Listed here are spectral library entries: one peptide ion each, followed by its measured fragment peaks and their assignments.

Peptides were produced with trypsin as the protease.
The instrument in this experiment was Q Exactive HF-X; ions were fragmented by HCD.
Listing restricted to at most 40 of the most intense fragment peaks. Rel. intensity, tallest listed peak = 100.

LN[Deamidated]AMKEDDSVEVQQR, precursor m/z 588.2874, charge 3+
1) (1204.564,9) y10
2) (1005.422,21) b9
3) (987.426,15) b9-H2O
4) (964.483,13)
5) (825.386,19) y14^2+
6) (823.378,9)
7) (792.424,11)
8) (759.377,9)
9) (758.427,13) y6
10) (666.830,9) y11^2+
11) (659.356,100) y5
12) (641.348,10) y5-H2O
13) (571.282,9)
14) (570.303,23)
15) (544.230,12)
16) (530.314,58) y4
17) (494.215,8) b9-H2O^2+
18) (455.269,10)
19) (431.243,40) y3
20) (414.215,8) y3-NH3
21) (360.219,9)
22) (358.214,18)
23) (345.146,23)
24) (344.151,9)
25) (303.181,16) y2
26) (285.160,8)
27) (244.169,30)
28) (229.123,15) b2
29) (228.138,8) internal-VQ
30) (226.023,14)
31) (210.028,21)
32) (201.127,14) a2
33) (185.167,10)
34) (183.115,15)
35) (175.122,21) y1
36) (147.115,12)
37) (143.120,8)
38) (136.078,50)
39) (129.104,27)
40) (102.057,9) imm E
Estimated confidence: firm, 98%

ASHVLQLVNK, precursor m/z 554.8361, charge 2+
1) (907.464,32)
2) (859.501,19)
3) (813.531,6) y7
4) (808.395,34)
5) (760.430,36)
6) (749.443,6) b7
7) (714.461,12) y6
8) (622.313,33)
9) (588.382,7)
10) (537.312,7)
11) (521.264,11)
12) (475.799,13) y8^2+
13) (420.215,7)
14) (395.210,7) b4
15) (348.163,6)
16) (300.196,9)
17) (296.140,15) b3
18) (294.186,39)
19) (286.159,9)
20) (261.159,13) y2
21) (261.094,17)
22) (258.165,7)
23) (249.094,22)
24) (246.185,6)
25) (221.099,10)
26) (218.153,11)
27) (210.028,7)
28) (201.126,70)
29) (183.116,9)
30) (173.131,100)
31) (159.094,7)
32) (157.100,8)
33) (147.115,25) y1
34) (136.078,9)
35) (130.088,11) y1-NH3
36) (129.104,29) y1-H2O
37) (127.089,8)
38) (120.083,6)
39) (110.073,10) imm H
40) (101.073,8) imm Q
Estimated confidence: firm, 99%

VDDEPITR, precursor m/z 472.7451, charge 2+
1) (845.411,55) y7
2) (762.410,28)
3) (747.373,20)
4) (730.383,59) y6
5) (721.355,100)
6) (705.362,23)
7) (674.392,16)
8) (650.316,33)
9) (634.291,15)
10) (615.355,28) y5
11) (592.279,19)
12) (486.310,88) y4
13) (479.772,18)
14) (470.255,23)
15) (464.753,19)
16) (429.712,26)
17) (422.718,23)
18) (330.135,20) b3
19) (296.141,21)
20) (242.154,17)
21) (225.101,76)
22) (215.106,27) b2
23) (208.075,18)
24) (203.069,20)
25) (197.129,20)
26) (197.106,17)
27) (187.110,35) a2
28) (183.151,15)
29) (175.121,41) y1
30) (173.095,20)
31) (169.136,22)
32) (169.100,23)
33) (157.136,52)
34) (147.115,24)
35) (143.120,30)
36) (136.077,25)
37) (130.088,19)
38) (129.104,68)
39) (120.083,40)
40) (110.073,30)
Estimated confidence: firm, 99%

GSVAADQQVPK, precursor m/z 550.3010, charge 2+
1) (961.500,14)
2) (856.463,75) y8
3) (848.412,49)
4) (824.392,22)
5) (785.426,69) y7
6) (735.327,14)
7) (723.342,17)
8) (714.388,35) y6
9) (613.305,16)
10) (599.362,14) y5
11) (576.273,11)
12) (542.266,17)
13) (533.242,8)
14) (514.226,10)
15) (443.192,11) internal-ADQQ
16) (372.155,12) internal-DQQ
17) (346.228,9)
18) (343.239,15) y3
19) (319.166,10)
20) (315.170,13) b4
21) (300.931,10)
22) (289.192,11)
23) (276.104,9)
24) (262.142,15)
25) (251.154,58)
26) (244.169,100) y2
27) (244.133,33) b3
28) (226.158,12) y2-H2O
29) (226.122,79) b3-H2O
30) (223.159,53)
31) (218.153,10)
32) (204.137,20)
33) (171.115,9) internal-VA
34) (147.115,32) y1
35) (143.121,10) internal-VA-CO
36) (130.089,12) y1-NH3
37) (129.104,79) y1-H2O
38) (112.077,10)
39) (110.073,66)
40) (101.073,9) imm Q
Estimated confidence: firm, 99%